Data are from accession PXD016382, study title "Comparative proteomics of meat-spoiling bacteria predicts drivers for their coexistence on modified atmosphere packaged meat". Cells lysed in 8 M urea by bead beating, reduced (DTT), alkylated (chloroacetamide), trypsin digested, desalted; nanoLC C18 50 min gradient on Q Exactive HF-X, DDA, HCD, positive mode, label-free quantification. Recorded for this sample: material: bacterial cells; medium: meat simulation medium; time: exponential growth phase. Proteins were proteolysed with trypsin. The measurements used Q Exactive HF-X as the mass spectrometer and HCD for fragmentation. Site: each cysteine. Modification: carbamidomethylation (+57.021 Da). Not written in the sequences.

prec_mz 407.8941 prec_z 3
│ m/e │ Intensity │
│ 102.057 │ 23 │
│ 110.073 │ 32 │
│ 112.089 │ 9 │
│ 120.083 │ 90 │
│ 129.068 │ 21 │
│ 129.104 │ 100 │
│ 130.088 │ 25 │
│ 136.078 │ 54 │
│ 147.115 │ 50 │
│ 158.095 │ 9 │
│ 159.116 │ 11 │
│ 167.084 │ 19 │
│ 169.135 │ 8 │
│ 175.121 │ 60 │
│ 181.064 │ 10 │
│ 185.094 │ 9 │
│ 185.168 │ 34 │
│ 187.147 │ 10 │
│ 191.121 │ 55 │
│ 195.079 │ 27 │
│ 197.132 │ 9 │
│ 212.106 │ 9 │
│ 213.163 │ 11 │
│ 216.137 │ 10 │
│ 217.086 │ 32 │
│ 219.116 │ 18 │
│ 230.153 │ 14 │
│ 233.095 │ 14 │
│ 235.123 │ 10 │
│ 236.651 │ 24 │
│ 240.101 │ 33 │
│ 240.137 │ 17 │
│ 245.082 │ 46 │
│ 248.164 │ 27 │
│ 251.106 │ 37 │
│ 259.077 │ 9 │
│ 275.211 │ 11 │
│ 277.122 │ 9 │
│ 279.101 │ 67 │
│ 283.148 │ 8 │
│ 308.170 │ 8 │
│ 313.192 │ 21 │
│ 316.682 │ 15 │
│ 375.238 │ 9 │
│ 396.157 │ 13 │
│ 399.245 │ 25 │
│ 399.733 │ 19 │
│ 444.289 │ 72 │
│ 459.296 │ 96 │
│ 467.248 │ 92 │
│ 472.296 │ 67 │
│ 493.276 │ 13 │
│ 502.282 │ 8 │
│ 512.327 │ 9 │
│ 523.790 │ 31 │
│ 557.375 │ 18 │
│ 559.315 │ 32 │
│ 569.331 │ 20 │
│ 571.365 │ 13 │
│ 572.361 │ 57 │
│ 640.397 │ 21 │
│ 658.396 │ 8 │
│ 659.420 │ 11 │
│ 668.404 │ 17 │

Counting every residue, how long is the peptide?
Number of residues: 11.

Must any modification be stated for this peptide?
No modifications to list.

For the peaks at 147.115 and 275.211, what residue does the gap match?
A difference of 128.096 is observed; it matches lysine (K), residue mass 128.095.

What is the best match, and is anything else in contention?
AFETNSLPSKK, 0.99

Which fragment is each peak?
147.115 y1, 275.211 y2, 459.296 y4, 230.153 y4++, 659.420 y6, 502.282 y9++, 219.116 b2, 129.104 y1-H2O, 130.088 y1-NH3, 493.276 y9-H2O++, 191.121 a2, 313.192 int PSK, 102.057 immonium E, 120.083 immonium F

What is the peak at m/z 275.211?
At m/z 275.211: y2, corresponding to the last 2 residues (KK), charge 1+.